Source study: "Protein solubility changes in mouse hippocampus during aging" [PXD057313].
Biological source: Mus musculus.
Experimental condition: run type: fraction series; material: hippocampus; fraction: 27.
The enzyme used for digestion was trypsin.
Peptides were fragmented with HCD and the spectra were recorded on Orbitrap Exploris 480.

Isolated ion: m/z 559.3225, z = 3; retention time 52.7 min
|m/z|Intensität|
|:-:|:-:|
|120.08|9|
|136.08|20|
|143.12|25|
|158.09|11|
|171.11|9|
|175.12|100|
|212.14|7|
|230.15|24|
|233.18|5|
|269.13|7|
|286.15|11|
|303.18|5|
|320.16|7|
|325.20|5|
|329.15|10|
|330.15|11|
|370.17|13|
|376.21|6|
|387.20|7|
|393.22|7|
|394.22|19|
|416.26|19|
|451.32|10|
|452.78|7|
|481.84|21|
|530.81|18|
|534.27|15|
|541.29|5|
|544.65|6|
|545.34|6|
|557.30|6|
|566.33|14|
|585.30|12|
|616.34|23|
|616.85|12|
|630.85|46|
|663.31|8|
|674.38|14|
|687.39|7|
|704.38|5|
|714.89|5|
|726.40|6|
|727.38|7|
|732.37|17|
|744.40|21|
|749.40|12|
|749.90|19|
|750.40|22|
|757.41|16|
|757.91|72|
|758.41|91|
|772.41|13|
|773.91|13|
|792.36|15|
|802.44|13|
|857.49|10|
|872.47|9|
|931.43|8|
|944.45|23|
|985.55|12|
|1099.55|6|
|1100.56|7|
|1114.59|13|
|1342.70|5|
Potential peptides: {"[TMTpro]-TREQLQAEIQR": 0.99}
Bond coverage: 9 of 10; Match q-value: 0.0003; Source protein: Janus kinase and microtubule-interacting protein 3 (Jakmip3, Q5DTN8); Order taken from the database: T1-R2
Fragment assignments:
175.12: y1
630.85: b8(2+)
616.34: y5
744.40: y6
416.26: y3
530.81: b6(2+)
566.33: b7(2+)
674.38: b3-NH3
1114.59: y9
802.44: b4-NH3
985.55: y8
286.15: y2-NH3
158.09: y1-NH3
857.49: y7
727.38: y6-NH3
687.39: b9(2+)
726.40: y6-H2O
545.34: b2-NH3
303.18: y2